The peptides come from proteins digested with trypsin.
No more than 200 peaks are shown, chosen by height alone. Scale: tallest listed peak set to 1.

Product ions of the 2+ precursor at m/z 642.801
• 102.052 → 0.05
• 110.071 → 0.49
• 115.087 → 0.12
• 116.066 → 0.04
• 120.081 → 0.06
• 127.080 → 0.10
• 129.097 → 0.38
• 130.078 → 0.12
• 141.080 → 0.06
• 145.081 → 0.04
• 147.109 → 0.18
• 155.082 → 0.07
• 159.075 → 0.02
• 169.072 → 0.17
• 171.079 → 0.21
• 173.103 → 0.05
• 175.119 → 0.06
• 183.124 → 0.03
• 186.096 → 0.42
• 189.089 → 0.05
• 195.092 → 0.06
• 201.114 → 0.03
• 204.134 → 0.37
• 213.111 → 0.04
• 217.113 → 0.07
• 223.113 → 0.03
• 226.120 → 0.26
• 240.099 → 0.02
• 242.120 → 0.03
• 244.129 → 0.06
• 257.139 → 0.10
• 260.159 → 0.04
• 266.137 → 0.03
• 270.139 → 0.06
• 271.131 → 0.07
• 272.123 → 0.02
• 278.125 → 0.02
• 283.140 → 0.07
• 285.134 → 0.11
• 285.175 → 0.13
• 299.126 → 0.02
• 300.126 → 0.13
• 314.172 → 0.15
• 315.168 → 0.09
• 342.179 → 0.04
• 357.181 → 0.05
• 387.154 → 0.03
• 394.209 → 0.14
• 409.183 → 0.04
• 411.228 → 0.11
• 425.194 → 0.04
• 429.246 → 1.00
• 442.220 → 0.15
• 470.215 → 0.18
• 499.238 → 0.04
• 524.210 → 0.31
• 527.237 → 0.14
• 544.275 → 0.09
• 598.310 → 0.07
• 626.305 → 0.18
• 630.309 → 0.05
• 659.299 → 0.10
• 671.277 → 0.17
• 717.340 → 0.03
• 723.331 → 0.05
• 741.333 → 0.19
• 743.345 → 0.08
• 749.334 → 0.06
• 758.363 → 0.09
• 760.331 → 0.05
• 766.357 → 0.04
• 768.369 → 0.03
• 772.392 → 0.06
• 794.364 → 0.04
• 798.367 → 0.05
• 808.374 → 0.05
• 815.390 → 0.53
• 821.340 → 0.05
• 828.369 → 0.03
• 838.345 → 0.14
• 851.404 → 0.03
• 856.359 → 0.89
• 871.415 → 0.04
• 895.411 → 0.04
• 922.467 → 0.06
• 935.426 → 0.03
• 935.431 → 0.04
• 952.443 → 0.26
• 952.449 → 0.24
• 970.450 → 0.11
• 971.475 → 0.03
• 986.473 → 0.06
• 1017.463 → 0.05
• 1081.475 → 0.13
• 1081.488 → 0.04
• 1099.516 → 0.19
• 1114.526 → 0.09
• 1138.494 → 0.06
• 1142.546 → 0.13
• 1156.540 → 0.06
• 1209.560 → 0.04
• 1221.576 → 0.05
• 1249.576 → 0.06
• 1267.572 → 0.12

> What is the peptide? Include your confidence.
GQFHGVDDPQGK
Posterior probability: 0.99

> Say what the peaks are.
110.071 = immonium H, 120.081 = immonium F, 204.134 = y2, 226.120 = internal PQ, 257.139 = internal FH-CO, 272.123 = internal GVD, 283.140 = internal PQG, 285.134 = internal FH, 315.168 = y3-NH3, 387.154 = internal GVDD, 409.183 = internal HGVD, 429.246 = y4, 442.220 = a4, 470.215 = b4, 499.238 = a5, 527.237 = b5, 544.275 = y5, 598.310 = a6, 626.305 = b6, 659.299 = y6, 741.333 = b7, 758.363 = y7, 798.367 = y8-NH3, 815.390 = y8, 828.369 = a8, 838.345 = b8-H2O, 856.359 = b8, 935.426 = y9-NH3, 952.449 = y9, 1081.475 = b10, 1099.516 = y10, 1138.494 = b11, 1209.560 = y11-H2O

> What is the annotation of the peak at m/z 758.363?
The peak at m/z 758.363 belongs to y7, i.e. the last 7 residues (VDDPQGK), charge 1+.

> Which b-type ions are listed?
b4, b5, b6, b7, b8, b10 and b11.

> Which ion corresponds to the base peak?
It is y4 at m/z 429.246: the last 4 residues (PQGK), charge 1+.